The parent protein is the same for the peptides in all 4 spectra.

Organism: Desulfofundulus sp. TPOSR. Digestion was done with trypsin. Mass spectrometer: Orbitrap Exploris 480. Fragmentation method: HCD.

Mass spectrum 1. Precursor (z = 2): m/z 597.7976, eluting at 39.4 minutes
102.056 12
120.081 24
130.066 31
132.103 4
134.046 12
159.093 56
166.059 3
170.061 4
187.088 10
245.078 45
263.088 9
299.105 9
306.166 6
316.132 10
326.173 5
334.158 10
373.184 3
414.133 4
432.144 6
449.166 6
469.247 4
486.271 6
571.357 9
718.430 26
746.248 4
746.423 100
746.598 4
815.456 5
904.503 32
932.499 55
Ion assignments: imm. E = 102.056 | imm. F = 120.081 | y1 = 134.046 | imm. W = 159.093 | y2-H2O = 245.078 | y2 = 263.088 | internal WE = 316.132 | internal FW = 334.158 | b3 = 373.184 | y3 = 449.166 | b4-NH3 = 469.247 | b4 = 486.271 | a6 = 718.430 | b6 = 746.423 | a7 = 904.503 | b7 = 932.499
Rank 1: TRDLLFWED
Match probability: 0.99

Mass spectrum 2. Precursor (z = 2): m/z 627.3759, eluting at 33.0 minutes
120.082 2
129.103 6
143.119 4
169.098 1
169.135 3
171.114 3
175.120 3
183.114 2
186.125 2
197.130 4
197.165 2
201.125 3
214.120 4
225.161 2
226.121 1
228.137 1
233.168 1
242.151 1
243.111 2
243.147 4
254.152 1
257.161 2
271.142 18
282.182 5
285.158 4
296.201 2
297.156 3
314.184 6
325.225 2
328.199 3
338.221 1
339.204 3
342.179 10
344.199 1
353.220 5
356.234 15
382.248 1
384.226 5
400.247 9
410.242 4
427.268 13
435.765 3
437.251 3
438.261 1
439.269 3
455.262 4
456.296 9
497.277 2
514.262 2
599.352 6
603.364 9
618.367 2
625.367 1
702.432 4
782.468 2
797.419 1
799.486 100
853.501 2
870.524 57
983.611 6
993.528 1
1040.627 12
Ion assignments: imm. F = 120.082 | internal GI-CO = 143.119 | internal AP = 169.098 | internal PV-CO = 169.135 | internal GI = 171.114 | y1 = 175.120 | a3 = 186.125 | internal PV = 197.130 | b3 = 214.120 | internal GIA = 242.151 | a4 = 243.147 | b4 = 271.142 | internal IAP = 282.182 | internal GIAP = 339.204 | internal PVF = 344.199 | a5 = 356.234 | b5 = 384.226 | y7++ = 400.247 | a6 = 427.268 | y8++ = 435.765 | b6-H2O = 437.251 | y4-NH3 = 439.269 | b6 = 455.262 | y4 = 456.296 | y5 = 603.364 | precursor-H2O++ = 618.367 | y6 = 702.432 | y7 = 799.486 | y8-NH3 = 853.501 | y8 = 870.524 | y9 = 983.611 | y10 = 1040.627
Rank 1: GGVGIAPVFPIAR
Match probability: 0.99

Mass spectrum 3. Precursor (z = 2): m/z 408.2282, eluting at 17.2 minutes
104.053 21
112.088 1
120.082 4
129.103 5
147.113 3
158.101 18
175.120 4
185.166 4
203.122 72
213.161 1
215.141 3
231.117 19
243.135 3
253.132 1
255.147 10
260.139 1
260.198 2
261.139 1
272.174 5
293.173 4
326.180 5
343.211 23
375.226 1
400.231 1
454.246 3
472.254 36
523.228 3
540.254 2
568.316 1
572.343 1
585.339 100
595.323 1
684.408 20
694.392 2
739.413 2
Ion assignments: imm. M = 104.053 | imm. R-NH3 = 112.088 | y1 = 175.120 | internal VI-CO = 185.166 | a2 = 203.122 | internal VI = 213.161 | internal IE-CO = 215.141 | b2 = 231.117 | internal IE = 243.135 | y2-NH3 = 255.147 | y2 = 272.174 | y5++ = 293.173 | y3-NH3 = 326.180 | y3 = 343.211 | y4-H2O = 454.246 | y4 = 472.254 | y5-NH3 = 568.316 | y5 = 585.339 | y6 = 684.408
Rank 1: MVIEAPR
Match probability: 0.99

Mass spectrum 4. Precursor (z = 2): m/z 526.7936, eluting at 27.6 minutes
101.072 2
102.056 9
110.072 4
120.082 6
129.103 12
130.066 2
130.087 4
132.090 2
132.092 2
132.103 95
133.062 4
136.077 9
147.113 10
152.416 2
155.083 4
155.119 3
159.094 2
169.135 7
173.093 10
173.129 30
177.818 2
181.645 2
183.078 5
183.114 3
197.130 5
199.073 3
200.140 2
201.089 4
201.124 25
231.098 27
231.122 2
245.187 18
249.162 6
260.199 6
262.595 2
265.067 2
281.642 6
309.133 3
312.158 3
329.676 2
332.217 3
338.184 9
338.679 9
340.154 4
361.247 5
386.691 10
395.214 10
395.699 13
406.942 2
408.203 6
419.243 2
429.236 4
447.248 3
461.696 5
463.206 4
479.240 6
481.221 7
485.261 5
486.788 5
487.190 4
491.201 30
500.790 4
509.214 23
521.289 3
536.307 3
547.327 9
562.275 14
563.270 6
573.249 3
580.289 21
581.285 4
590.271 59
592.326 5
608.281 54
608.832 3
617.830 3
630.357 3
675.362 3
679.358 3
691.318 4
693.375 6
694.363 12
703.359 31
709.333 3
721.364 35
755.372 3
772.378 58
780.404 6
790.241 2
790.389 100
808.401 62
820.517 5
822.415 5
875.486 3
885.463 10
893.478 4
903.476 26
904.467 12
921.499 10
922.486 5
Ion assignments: a1 = 102.056 | imm. H = 110.072 | y1 = 132.103 | a2 = 173.093 | internal IS-CO = 173.129 | b2-H2O = 183.078 | internal IS-H2O = 183.114 | b2 = 201.089 | internal IS = 201.124 | y2 = 245.187 | internal GNH = 309.133 | y3 = 332.217 | b8-H2O++ = 395.699 | internal GNHV = 408.203 | a5 = 481.221 | b5-H2O = 491.201 | b5 = 509.214 | a6 = 580.289 | b6-H2O = 590.271 | b6 = 608.281 | a7 = 693.375 | b7-H2O = 703.359 | b7 = 721.364 | a8 = 780.404 | b8-H2O = 790.389 | b8 = 808.401 | b9-H2O = 903.476 | b9-NH3 = 904.467
Rank 1: EAGNHVISII
Match probability: 0.99

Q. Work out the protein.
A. Ferredoxin--NADP+ reductase (SAMN02745219_02205, A0A1M6I5J4, Desulfofundulus thermosubterraneus).

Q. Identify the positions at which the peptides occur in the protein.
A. MVIEAPR (17-23), GGVGIAPVFPIAR (106-118), EAGNHVISII (122-131), TRDLLFWED (135-143).

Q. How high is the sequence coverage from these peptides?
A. The peptides cover 39 of the 283 residues, i.e. 14%.